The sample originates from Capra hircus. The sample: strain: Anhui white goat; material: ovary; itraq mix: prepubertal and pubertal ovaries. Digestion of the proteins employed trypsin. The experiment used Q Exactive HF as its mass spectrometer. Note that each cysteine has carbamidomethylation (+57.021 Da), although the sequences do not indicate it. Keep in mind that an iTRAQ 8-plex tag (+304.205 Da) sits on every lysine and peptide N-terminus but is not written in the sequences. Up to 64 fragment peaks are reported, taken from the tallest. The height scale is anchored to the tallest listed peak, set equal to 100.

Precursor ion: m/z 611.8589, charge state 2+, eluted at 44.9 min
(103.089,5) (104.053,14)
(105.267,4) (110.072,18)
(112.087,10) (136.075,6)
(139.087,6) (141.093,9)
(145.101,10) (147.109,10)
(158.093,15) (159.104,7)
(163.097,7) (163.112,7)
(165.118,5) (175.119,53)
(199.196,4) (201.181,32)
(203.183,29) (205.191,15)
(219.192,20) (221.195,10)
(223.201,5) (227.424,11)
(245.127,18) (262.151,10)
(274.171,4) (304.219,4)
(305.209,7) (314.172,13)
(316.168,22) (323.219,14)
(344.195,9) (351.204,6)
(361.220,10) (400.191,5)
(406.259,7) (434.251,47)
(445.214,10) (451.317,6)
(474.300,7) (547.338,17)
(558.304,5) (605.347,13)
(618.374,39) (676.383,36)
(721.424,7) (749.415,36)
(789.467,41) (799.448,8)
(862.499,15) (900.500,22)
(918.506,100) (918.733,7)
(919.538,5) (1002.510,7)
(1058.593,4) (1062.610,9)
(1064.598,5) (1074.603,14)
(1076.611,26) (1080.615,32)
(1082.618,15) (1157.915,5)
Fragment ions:
175.12,y1
262.15,y2
361.22,y3
474.30,y4
605.35,y5
676.38,y6
789.47,y7
434.25,b1
547.34,b2
618.37,b3
749.42,b4
862.50,b5
158.09,y1-NH3
245.13,y2-NH3
344.20,y3-NH3
406.26,a1
721.42,a4
316.17,internal IAM
104.05,immonium M
112.09,immonium R-NH3
Candidate: EIAMLVSR (near certain)
Modifications: only the fixed ones
Calculated mass: 1221.7058 Da
Mass error: -2.1 ppm
Share of listed intensity explained: 43%
Cleavages seen: 7 of 7
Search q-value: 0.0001
Precursor neutral mass: 1221.703 Da
Stretches of unproven order: none